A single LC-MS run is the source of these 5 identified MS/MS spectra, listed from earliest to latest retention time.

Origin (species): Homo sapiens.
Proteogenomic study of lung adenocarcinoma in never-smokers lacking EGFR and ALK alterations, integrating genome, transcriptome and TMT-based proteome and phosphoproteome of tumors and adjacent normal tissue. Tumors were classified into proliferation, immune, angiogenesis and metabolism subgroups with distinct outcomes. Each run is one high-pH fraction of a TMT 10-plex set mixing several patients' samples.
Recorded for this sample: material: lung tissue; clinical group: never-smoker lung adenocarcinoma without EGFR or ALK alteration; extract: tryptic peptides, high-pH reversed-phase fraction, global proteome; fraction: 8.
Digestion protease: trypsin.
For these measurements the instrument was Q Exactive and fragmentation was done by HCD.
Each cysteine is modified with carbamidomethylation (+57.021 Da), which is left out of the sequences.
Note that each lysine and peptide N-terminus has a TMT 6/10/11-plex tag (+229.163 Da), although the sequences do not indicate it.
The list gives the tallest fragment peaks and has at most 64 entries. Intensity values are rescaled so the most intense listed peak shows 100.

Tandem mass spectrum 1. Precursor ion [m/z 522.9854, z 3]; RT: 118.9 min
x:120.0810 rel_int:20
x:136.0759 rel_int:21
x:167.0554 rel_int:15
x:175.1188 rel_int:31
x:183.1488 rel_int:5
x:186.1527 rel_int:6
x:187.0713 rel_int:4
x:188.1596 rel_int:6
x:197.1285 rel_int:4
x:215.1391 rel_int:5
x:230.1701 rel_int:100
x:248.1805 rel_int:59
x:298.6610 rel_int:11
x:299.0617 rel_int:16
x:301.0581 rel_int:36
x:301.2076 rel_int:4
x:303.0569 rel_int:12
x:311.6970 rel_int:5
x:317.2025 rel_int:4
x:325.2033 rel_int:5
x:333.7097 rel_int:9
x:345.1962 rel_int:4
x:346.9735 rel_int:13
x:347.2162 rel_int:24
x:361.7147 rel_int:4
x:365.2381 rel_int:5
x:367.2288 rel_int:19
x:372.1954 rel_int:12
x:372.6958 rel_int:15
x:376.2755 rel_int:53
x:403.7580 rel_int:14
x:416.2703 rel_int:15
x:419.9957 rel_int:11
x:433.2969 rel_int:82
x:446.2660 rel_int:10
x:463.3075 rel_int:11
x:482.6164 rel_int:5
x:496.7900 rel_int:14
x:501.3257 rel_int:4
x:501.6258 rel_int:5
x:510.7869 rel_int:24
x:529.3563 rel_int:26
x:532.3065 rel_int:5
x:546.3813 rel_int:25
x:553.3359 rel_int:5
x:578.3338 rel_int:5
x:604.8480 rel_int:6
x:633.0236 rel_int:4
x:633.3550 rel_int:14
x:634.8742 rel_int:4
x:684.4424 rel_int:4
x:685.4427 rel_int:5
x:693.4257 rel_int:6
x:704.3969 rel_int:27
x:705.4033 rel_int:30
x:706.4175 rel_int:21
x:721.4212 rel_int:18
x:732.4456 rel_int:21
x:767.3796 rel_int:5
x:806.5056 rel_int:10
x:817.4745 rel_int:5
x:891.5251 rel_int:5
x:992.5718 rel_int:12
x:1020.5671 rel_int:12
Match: RYTAIGELGK via the M+1 peak - 0.99
Calculated monoisotopic mass: 1564.9343 Da | Share of listed intensity explained: 51%
Marked peaks:
m/z 136.0759: imm Y
m/z 230.1701: whole tag
m/z 376.2755: y1
m/z 416.2703: y2-NH3
m/z 433.2969: y2
m/z 446.2660: b6(2+)
m/z 510.7869: b7(2+)
m/z 529.3563: y3-NH3
m/z 532.3065: b2-NH3
m/z 546.3813: y3
m/z 633.3550: b3-NH3
m/z 693.4257: a4
m/z 704.3969: b4-NH3
m/z 705.4033: b4-NH3 13C
m/z 721.4212: b4
m/z 732.4456: y5
m/z 817.4745: b5-NH3
m/z 891.5251: b6
m/z 992.5718: a7
m/z 1020.5671: b7

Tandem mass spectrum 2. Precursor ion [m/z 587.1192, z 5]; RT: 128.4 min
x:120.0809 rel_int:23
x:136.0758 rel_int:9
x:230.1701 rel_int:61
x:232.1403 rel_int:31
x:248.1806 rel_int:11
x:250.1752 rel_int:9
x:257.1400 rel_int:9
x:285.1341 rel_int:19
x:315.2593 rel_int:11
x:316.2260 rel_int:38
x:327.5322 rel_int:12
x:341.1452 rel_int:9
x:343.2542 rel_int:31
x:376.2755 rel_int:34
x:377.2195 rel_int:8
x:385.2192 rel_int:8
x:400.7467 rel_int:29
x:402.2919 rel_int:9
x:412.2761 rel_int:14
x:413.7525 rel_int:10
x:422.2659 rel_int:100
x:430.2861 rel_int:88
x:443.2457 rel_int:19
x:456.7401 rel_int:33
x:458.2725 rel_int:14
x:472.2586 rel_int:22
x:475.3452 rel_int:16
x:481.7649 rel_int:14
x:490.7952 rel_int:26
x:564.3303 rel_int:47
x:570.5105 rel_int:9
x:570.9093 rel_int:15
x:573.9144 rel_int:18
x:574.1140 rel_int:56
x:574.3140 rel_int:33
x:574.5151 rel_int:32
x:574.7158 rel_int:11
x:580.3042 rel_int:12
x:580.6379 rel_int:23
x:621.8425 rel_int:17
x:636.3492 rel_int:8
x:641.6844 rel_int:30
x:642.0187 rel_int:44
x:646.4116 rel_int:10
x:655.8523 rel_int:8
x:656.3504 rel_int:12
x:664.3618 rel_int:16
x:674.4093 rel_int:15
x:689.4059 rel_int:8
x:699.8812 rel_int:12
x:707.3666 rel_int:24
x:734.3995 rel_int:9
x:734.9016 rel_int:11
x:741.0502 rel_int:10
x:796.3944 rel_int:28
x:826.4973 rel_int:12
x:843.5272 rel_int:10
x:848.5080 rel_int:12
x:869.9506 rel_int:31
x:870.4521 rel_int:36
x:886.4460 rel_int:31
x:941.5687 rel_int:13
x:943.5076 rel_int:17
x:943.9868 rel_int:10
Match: LSPFM[Oxidation]ADIRDAPQDFHPDRVK via the M+2 peak - 0.85; or anything else - 0.15
Calculated monoisotopic mass: 2928.5322 Da | Share of listed intensity explained: 60%
Marked peaks:
m/z 120.0809: imm F
m/z 230.1701: whole tag
m/z 315.2593: a1
m/z 316.2260: y3(2+)
m/z 327.5322: y6(3+)
m/z 341.1452: int(PQD)
m/z 343.2542: b1
m/z 376.2755: y1
m/z 385.2192: int(DIR)
m/z 402.2919: a2
m/z 412.2761: b2-H2O
m/z 413.7525: y5-NH3(2+)
m/z 422.2659: y5(2+)
m/z 430.2861: b2
m/z 475.3452: y2
m/z 490.7952: y6(2+)
m/z 564.3303: y7(2+)
m/z 573.9144: parent-CH4SO(5+)
m/z 574.1140: parent-CH4SO(5+) 13C
m/z 574.3140: parent-CH4SO(5+) 13C2
m/z 574.5151: parent-CH4SO(5+) 13C3
m/z 621.8425: y8(2+)
m/z 641.6844: y14(3+)
m/z 642.0187: y14(3+) 13C
m/z 646.4116: a4
m/z 674.4093: b4
m/z 734.3995: y10(2+)
m/z 734.9016: y10(2+) 13C
m/z 826.4973: y5-NH3
m/z 843.5272: y5
m/z 943.5076: b7-CH4SO

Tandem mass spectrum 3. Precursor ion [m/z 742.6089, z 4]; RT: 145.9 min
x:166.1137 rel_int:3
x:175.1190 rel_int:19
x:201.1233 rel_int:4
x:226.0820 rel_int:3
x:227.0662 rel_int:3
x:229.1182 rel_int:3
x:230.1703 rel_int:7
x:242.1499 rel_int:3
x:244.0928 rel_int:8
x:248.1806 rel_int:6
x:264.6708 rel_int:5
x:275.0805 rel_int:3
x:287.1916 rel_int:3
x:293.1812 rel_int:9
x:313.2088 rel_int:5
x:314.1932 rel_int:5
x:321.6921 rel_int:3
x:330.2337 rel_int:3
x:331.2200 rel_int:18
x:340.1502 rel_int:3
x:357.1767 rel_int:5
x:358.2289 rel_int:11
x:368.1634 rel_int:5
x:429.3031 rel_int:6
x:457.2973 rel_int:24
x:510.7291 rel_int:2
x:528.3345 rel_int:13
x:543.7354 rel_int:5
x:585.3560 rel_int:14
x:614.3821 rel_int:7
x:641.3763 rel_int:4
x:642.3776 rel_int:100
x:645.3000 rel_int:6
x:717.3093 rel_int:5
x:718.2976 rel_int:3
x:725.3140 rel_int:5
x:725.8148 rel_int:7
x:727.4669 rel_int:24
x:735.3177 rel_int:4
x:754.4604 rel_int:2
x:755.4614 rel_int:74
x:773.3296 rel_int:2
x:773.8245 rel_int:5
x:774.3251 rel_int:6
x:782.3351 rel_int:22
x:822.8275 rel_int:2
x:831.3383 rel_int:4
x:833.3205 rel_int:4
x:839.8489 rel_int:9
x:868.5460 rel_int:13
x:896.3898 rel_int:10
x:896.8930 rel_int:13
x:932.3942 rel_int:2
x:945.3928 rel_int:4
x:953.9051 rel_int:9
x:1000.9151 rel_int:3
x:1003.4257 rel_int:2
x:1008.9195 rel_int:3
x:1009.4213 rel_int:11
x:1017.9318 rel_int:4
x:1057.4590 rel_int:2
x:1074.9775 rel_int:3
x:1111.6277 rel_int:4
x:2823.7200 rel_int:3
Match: GAVAGGLIQDLDNCSVM[Oxidation]AVDCEDRR via the M+1 peak - 0.90
Calculated monoisotopic mass: 2965.3895 Da | Share of listed intensity explained: 70%
Marked peaks:
m/z 166.1137: y2(2+)
m/z 175.1190: y1
m/z 201.1233: int(DL-CO)
m/z 229.1182: int(DL)
m/z 230.1703: whole tag
m/z 242.1499: int(IQ)
m/z 244.0928: int(QD)
m/z 275.0805: int(NC)
m/z 287.1916: b1
m/z 313.2088: y2-H2O
m/z 314.1932: y2-NH3
m/z 330.2337: a2
m/z 331.2200: y2
m/z 357.1767: int(IQD)
m/z 358.2289: b2
m/z 368.1634: y5(2+)
m/z 429.3031: a3
m/z 457.2973: b3
m/z 510.7291: y8(2+)
m/z 528.3345: b4
m/z 585.3560: b5
m/z 614.3821: a6
m/z 642.3776: b6
m/z 717.3093: y5-H2O
m/z 718.2976: y5-NH3
m/z 727.4669: a7
m/z 735.3177: y5
m/z 755.4614: b7
m/z 833.3205: y6-NH3
m/z 868.5460: b8
m/z 932.3942: y7-NH3
m/z 1003.4257: y8-NH3
m/z 1111.6277: b10

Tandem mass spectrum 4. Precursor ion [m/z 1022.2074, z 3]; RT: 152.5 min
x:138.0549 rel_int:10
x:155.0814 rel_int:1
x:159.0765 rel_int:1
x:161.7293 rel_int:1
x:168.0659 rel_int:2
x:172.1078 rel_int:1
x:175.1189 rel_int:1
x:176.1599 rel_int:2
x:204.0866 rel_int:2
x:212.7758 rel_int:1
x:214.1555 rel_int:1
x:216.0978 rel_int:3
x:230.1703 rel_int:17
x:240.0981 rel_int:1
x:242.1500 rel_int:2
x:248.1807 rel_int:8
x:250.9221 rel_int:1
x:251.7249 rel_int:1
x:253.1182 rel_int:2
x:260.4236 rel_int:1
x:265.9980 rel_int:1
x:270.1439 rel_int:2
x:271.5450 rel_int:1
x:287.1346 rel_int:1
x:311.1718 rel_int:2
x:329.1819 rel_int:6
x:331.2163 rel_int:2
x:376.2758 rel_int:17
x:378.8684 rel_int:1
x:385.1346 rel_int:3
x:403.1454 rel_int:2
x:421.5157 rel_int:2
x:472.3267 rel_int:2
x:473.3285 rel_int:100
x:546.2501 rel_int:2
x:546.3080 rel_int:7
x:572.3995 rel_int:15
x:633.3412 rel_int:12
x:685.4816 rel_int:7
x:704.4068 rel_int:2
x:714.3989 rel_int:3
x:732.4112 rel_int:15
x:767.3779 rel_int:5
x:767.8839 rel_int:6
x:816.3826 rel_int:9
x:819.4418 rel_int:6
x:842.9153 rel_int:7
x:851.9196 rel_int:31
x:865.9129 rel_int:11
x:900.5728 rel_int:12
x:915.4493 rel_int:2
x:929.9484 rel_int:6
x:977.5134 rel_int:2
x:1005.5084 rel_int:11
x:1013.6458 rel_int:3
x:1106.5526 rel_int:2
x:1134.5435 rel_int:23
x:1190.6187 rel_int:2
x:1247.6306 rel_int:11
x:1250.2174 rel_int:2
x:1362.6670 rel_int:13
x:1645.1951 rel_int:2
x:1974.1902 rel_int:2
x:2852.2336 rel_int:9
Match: TSQSVSGEEIDAM[Oxidation]DVQQLSQIVPK via the M+1 peak - 0.98
Calculated monoisotopic mass: 3062.5847 Da | Share of listed intensity explained: 66%
Marked peaks:
m/z 214.1555: int(QL-CO)
m/z 216.0978: int(SQ)
m/z 230.1703: whole tag
m/z 242.1500: int(QL)
m/z 311.1718: int(QLS-H2O)
m/z 329.1819: int(QLS)
m/z 331.2163: b1
m/z 376.2758: y1
m/z 403.1454: int(SGEE)
m/z 473.3285: y2
m/z 546.3080: b3
m/z 572.3995: y3
m/z 633.3412: b4
m/z 685.4816: y4
m/z 714.3989: b5-H2O
m/z 732.4112: b5
m/z 819.4418: b6
m/z 900.5728: y6
m/z 977.5134: a8
m/z 1005.5084: b8
m/z 1013.6458: y7
m/z 1106.5526: a9
m/z 1134.5435: b9
m/z 1247.6306: b10
m/z 1362.6670: b11

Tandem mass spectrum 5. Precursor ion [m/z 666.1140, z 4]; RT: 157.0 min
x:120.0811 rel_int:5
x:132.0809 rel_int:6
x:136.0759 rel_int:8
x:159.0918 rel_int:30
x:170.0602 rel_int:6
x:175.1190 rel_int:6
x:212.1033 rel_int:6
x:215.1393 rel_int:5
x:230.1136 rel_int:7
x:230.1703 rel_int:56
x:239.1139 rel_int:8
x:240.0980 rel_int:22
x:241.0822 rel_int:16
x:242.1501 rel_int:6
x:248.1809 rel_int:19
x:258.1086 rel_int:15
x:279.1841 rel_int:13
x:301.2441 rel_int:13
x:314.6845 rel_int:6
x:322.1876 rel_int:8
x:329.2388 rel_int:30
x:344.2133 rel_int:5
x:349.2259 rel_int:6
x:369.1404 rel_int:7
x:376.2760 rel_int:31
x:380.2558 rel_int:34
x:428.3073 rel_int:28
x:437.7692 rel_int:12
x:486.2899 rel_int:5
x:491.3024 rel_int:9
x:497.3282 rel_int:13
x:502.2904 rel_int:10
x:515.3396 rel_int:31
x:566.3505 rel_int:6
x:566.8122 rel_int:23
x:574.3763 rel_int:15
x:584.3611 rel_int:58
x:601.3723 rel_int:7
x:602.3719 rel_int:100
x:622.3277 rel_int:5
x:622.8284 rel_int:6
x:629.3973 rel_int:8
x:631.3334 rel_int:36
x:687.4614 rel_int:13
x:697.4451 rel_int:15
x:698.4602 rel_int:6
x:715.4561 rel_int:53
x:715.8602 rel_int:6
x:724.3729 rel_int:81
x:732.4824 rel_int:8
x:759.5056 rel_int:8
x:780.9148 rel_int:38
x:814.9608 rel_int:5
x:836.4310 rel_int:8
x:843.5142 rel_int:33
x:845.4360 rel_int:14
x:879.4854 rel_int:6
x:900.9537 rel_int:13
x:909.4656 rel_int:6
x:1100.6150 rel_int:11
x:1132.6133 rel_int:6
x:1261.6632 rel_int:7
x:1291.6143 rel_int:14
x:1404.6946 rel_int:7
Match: VVSSLQQEIWEEEDLNRK via the M+1 peak - 0.99
Calculated monoisotopic mass: 2659.4223 Da | Share of listed intensity explained: 82%
Marked peaks:
m/z 159.0918: imm W
m/z 230.1136: int(QE-CO)
m/z 230.1703: whole tag
m/z 240.0980: int(QE-H2O)
m/z 242.1501: int(LQ)
m/z 258.1086: int(QE)
m/z 301.2441: a1
m/z 329.2388: b1
m/z 376.2760: y1
m/z 380.2558: y4(2+)
m/z 428.3073: b2
m/z 437.7692: y5(2+)
m/z 497.3282: b3-H2O
m/z 502.2904: y6(2+)
m/z 515.3396: b3
m/z 566.8122: y7(2+)
m/z 574.3763: a4
m/z 584.3611: b4-H2O
m/z 602.3719: b4
m/z 622.3277: y8-H2O(2+)
m/z 622.8284: y8-H2O(2+) 13C
m/z 629.3973: y3-NH3
m/z 631.3334: y8(2+)
m/z 687.4614: a5
m/z 697.4451: b5-H2O
m/z 715.4561: b5
m/z 715.8602: y9-NH3(2+)
m/z 724.3729: y9(2+)
m/z 759.5056: y4
m/z 780.9148: y10(2+)
m/z 836.4310: y11-H2O(2+)
m/z 843.5142: b6
m/z 845.4360: y11(2+)
m/z 900.9537: y12-NH3(2+)
m/z 909.4656: y12(2+)
m/z 1100.6150: b8
m/z 1132.6133: y7
m/z 1261.6632: y8